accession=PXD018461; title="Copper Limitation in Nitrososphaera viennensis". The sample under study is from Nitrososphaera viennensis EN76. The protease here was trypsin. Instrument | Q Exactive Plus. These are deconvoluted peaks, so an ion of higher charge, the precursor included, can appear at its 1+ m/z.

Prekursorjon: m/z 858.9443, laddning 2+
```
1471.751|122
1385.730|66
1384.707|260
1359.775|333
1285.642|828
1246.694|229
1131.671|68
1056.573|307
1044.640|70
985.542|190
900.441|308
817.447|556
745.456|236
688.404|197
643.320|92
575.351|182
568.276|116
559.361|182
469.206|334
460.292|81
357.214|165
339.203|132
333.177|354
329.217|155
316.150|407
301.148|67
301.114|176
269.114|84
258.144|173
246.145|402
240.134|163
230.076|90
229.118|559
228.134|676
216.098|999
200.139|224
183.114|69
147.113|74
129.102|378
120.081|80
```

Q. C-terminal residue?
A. Valine, written V.

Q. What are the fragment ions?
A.
- y2, 246.145
- y3, 333.177
- y10, 900.441
- b2, 200.139
- b4, 460.292
- b5, 559.361
- b6, 688.404
- b7, 817.447
- b9, 985.542
- b10, 1056.573
- b13, 1285.642
- b13²⁺, 643.320
- b14, 1384.707
- b15, 1471.751
- y2-H2O, 228.134
- y2-NH3, 229.118
- y3-NH3, 316.150
- b2-NH3, 183.114
- int(SQ), 216.098
- int(GGD), 230.076
- int(PAA), 240.134
- int(AGGD), 301.114
- int(PAAGGD), 469.206
- imm. F, 120.081

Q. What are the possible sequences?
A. AKLFVEEPAAGGDVSQV (prob. 0.99)